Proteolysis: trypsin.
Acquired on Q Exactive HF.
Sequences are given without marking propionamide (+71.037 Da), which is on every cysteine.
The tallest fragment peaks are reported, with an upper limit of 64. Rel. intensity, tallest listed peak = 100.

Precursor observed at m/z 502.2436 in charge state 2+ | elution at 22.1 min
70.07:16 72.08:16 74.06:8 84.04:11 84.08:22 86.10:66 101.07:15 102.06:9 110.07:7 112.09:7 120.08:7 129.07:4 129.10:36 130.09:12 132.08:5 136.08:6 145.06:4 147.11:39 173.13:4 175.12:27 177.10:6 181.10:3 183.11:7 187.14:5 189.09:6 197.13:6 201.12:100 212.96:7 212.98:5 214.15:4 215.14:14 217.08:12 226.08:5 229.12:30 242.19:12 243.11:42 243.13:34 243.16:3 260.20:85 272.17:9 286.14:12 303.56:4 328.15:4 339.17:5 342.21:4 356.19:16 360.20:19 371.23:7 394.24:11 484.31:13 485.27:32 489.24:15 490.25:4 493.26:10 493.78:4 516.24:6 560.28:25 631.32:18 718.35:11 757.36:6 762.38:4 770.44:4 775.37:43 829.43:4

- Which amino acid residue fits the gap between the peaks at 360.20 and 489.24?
  The gap comes to 129.04. The residue that fits is glutamate (E), residue mass 129.04.

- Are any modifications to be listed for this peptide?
  Nope.

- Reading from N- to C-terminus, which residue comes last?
  Arginine, symbol R.

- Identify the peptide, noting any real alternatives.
  * DLGSAAEGGAR	0.99

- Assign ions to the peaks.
  imm(E-H2O) (84.04), imm(L/I) (86.10), imm(E) (102.06), imm(R-NH3) (112.09), y1 (175.12), a2 (201.12), b2 (229.12), b3 (286.14), y4 (360.20), y5 (489.24), y6 (560.28), y7 (631.32), y8 (718.35), y9-H2O (757.36), y9 (775.37)

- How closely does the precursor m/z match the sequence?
  Error -0.4 ppm vs. calculated m/z 502.2438.